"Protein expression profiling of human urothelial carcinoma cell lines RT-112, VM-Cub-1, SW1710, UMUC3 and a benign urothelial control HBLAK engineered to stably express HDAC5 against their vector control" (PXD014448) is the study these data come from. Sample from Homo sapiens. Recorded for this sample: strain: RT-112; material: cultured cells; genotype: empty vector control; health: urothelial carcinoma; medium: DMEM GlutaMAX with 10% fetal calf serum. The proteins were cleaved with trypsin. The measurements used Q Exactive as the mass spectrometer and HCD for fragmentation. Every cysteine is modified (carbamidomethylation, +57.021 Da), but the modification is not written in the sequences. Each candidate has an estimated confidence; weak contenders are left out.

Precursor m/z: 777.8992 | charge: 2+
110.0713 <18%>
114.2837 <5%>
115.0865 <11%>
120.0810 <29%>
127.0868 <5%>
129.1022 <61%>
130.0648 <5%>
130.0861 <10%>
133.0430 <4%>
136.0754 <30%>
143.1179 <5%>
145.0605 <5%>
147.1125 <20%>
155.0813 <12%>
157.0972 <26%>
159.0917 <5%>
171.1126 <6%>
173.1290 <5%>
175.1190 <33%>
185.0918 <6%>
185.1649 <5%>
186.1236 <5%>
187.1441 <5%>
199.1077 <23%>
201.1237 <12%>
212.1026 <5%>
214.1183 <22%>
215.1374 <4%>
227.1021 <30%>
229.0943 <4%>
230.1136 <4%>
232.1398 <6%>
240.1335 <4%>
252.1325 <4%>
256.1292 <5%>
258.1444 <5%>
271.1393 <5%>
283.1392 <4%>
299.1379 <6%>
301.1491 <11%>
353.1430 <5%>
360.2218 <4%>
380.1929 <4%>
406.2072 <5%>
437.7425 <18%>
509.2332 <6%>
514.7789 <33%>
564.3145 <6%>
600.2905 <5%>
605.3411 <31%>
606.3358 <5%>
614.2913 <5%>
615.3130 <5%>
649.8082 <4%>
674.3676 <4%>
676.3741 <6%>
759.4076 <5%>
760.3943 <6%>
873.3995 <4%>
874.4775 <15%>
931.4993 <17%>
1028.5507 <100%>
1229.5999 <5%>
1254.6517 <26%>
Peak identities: 175.1190: y1+ +R; 232.1398: y2+ +G; 605.3411: y5+ +PYL; 676.3741: y6+ +A; 874.4775: y8+ +PT; 437.7425: y8++; 931.4993: y9+ +G; 1028.5507: y10+ +P; 514.7789: y10++; 1254.6517: y12+ +PE; 157.0972: b2+ +GV; 214.1183: b3+ +G; 301.1491: b4+ +S; 759.4076: y7-H2O+; 760.3943: y7-NH3+; 283.1392: b4-H2O+; 380.1929: b5-H2O+; 509.2332: b6-H2O+; 129.1022: a2+; 186.1236: a3+; 127.0868: int(PG-CO); 143.1179: int(LG-CO); 145.0605: int(GS); 155.0813: int(PG); 171.1126: int(LG); 185.0918: int(SP); 199.1077: int(PT); 227.1021: int(PE); 252.1325: int(PGP); 256.1292: int(GPT); 136.0754: imm Y
Top hit: GVGSPEPGPTAPYLGR, 99%
Chemical formula: C69H107N19O22 | Monoisotopic mass: 1553.7838 Da | Mass error: +0.0 ppm | Source protein: Palmitoyltransferase ZDHHC5 (ZDHHC5, Q9C0B5) | Observed mass: 1553.784 Da